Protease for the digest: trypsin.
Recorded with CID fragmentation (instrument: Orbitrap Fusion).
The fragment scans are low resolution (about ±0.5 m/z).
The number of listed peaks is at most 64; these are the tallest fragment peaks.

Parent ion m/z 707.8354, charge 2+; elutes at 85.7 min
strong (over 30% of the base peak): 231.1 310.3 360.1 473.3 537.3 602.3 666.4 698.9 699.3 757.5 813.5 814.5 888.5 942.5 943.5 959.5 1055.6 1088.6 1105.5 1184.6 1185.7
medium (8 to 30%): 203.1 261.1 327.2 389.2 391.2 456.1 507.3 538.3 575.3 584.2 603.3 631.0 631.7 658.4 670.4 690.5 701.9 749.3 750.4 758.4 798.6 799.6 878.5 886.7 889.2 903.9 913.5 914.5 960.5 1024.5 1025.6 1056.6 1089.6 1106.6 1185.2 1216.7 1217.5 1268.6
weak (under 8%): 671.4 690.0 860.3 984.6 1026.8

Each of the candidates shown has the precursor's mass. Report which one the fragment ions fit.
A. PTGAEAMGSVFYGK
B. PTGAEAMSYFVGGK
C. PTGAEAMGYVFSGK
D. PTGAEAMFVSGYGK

The answer is PTGAEAMSYFVGGK, option B. Matches (b and y ions) = 9 for A, 14 for B, 11 for C and 9 for D.

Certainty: 99%
Fragment annotation: 261.1 = y3, 360.1 = y4, 507.3 = y5, 670.4 = y6, 757.5 = y7, 888.5 = y8, 959.5 = y9, 1088.6 = y10, 1216.7 = y12, 327.2 = b4, 456.1 = b5, 658.4 = b7, 1055.6 = b10, 1268.6 = b13, 698.9 = precursor-H2O^2, 758.4 = y7 iso1, 960.5 = y9 iso1, 1056.6 = b10 iso1, 1089.6 = y10 iso1, 1217.5 = y12 iso1